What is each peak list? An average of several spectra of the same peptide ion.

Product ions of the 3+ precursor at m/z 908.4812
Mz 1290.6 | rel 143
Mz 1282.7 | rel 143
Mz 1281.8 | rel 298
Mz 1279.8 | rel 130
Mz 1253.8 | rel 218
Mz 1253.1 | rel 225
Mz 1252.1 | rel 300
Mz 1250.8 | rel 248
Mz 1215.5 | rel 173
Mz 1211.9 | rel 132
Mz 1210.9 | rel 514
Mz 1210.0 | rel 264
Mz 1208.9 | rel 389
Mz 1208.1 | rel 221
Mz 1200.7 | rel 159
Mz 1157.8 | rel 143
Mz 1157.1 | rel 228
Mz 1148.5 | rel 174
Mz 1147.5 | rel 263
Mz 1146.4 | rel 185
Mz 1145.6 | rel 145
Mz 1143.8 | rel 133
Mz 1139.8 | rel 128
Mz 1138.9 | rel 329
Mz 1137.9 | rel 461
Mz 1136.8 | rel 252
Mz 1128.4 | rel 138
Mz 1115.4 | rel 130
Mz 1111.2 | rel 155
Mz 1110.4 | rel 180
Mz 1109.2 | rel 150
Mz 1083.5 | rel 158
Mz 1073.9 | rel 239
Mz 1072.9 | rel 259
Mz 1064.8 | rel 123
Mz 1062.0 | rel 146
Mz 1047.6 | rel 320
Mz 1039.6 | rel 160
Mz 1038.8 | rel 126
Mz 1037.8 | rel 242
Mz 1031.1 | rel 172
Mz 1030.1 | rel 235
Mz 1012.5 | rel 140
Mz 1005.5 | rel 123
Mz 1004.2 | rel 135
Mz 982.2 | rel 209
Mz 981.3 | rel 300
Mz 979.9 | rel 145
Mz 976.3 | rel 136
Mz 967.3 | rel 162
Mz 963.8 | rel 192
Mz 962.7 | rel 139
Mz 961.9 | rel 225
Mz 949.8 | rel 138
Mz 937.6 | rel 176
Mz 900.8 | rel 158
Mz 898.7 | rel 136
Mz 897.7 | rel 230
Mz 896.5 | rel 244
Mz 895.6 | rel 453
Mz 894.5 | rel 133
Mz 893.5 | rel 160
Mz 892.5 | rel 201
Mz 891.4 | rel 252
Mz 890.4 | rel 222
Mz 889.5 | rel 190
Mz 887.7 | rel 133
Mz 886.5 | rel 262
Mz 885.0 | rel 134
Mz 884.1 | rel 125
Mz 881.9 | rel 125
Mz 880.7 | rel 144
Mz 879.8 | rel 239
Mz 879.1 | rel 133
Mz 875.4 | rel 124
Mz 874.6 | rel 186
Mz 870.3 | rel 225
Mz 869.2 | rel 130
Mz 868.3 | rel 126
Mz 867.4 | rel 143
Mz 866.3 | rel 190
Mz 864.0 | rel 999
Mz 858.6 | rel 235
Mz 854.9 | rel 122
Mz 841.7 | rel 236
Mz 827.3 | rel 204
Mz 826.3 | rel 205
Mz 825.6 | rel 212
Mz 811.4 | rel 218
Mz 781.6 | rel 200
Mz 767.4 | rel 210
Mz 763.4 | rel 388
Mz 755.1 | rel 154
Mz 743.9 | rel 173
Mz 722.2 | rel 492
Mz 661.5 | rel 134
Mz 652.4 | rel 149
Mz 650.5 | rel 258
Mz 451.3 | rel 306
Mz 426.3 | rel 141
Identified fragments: 722.2 is b10^2 | 763.4 is y4 | 1047.6 is y6 | 451.3 is y1 | 981.3 is b14^2 | 1281.8 is y8 | 650.5 is y3 | 1037.8 is b15^2 | 767.4 is b4 | 1110.4 is y16^2 | 937.6 is b6 | 1215.5 is b8 | 755.1 is y10^2 | 652.4 is b3 | 1145.6 is y17^2 | 1282.7 is y8 iso1
Top candidate: (+304.21)-EAFDVAYDNIYAFHLAQK(+304.21)
Probability correct: 0.99
Modifications: an iTRAQ 8-plex tag on the N-terminus and an iTRAQ 8-plex tag on K18
Elemental formula: C113[13C]14H187N29[15N]2O35
Explained intensity: 19%
Backbone bonds with an ion: 11 of 17
Protein: Histidinol dehydrogenase, chloroplastic (HISN8, Q9C5U8)
Residues: 111-128
Species: Arabidopsis thaliana
Residues whose order the peaks leave open: V5-A6, Y7-D8, N9-I10, Y11-A12, F13-H14, A16-Q17

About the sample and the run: Origin (species): Arabidopsis thaliana. Fragment ions were generated by CID. Fragment tolerance: 0.5 m/z.